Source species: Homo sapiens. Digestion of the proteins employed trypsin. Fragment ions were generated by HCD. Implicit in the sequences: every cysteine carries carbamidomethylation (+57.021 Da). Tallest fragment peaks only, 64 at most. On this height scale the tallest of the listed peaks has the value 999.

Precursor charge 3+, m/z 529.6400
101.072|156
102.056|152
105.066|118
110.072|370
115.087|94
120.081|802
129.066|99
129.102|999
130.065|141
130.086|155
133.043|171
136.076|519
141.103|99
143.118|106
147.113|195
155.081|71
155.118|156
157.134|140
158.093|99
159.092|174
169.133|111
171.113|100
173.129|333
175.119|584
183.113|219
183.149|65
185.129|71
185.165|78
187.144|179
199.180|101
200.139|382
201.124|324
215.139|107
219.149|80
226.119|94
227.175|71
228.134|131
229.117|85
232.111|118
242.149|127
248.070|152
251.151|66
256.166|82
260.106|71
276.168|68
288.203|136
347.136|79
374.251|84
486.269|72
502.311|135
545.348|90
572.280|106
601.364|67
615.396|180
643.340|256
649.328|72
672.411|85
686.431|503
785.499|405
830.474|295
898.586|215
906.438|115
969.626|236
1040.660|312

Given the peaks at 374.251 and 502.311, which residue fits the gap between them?
Observed difference: 128.060. Matching residue: glutamine (Q). Residue mass: 128.059.

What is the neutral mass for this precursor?
M = (m/z − 1.00728) × 3 = 1585.898 Da.

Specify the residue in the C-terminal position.
R (arginine).

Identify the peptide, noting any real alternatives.
1. LSSCVAALVALQAKR (almost certain, 99%)

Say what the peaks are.
175.119 (y_1), 686.431 (y_6), 785.499 (y_7), 173.129 (a_2), 201.124 (b_2), 1040.660 (y_10), 969.626 (y_9), 183.113 (b_2-H2O), 898.586 (y_8), 615.396 (y_5), 133.043 (immonium C(cam)), 101.072 (immonium Q), 502.311 (y_4), 242.149 (internal VAA), 158.093 (y_1-NH3), 374.251 (y_3), 256.166 (internal AAL), 347.136 (internal SCV)

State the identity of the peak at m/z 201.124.
m/z 201.124: b_2, the first 2 residues (LS), charge 1+.

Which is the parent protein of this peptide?
Zinc finger protein 592 (ZNF592, Q92610), residues 281 to 295.